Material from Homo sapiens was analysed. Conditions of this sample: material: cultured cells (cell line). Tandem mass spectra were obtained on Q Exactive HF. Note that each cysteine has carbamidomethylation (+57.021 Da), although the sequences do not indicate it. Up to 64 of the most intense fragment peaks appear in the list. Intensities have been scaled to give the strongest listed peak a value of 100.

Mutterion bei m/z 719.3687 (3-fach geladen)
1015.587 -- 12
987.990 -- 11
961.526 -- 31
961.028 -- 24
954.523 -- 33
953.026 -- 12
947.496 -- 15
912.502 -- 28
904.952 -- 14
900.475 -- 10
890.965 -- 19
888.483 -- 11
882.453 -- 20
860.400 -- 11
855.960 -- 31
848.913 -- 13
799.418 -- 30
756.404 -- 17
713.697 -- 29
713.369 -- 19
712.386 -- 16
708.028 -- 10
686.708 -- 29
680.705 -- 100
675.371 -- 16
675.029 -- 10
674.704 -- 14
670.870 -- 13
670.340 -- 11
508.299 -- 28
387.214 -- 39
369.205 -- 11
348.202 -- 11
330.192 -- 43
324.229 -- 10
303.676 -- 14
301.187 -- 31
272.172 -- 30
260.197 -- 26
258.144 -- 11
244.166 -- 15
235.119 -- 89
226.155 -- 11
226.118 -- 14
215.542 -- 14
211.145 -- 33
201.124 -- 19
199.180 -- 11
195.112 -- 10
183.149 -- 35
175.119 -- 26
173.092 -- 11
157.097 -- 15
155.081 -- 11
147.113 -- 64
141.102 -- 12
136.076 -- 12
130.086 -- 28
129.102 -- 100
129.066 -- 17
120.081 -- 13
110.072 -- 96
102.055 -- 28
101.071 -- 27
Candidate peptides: unknown
Measured neutral mass: 2155.084 Da